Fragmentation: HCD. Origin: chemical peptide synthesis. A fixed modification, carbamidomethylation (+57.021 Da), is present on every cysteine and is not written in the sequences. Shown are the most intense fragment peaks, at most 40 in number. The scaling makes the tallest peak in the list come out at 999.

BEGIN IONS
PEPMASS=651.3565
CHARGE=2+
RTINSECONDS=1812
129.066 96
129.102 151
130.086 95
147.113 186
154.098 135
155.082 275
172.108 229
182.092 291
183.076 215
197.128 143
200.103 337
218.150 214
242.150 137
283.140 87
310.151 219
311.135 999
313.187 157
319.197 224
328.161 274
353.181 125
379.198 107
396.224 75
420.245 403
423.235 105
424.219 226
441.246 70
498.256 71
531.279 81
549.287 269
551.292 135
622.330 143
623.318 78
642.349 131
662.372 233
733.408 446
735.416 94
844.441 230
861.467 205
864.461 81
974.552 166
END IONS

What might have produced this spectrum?
#1 QAQLQALETTAK 99%

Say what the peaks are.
{"b3-NH3": 311.135, "y7": 733.408, "y4": 420.245, "b2": 200.103, "b2-H2O": 182.092, "b3": 328.161, "y5": 549.287, "y6": 662.372, "y8-NH3": 844.441, "a2": 172.108, "b4-NH3": 424.219, "y3": 319.197, "b3-H2O": 310.151, "b2-NH3": 183.076, "y2": 218.150, "y8": 861.467, "y1": 147.113, "y9": 974.552, "int(AQL)": 313.187, "y1-H2O": 129.102, "b6-H2O": 622.330, "int(QL)": 242.150, "b5-H2O": 551.292, "precursor-H2O^2": 642.349, "b4-H2O": 423.235, "y1-NH3": 130.086, "b7-H2O": 735.416, "b8-H2O": 864.461, "y5-H2O": 531.279, "b6-NH3": 623.318, "b4": 441.246}

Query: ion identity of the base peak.
Ion b3-NH3 is the peak at m/z 311.135: the first 3 residues (QAQ), charge 1+ after loss of ammonia.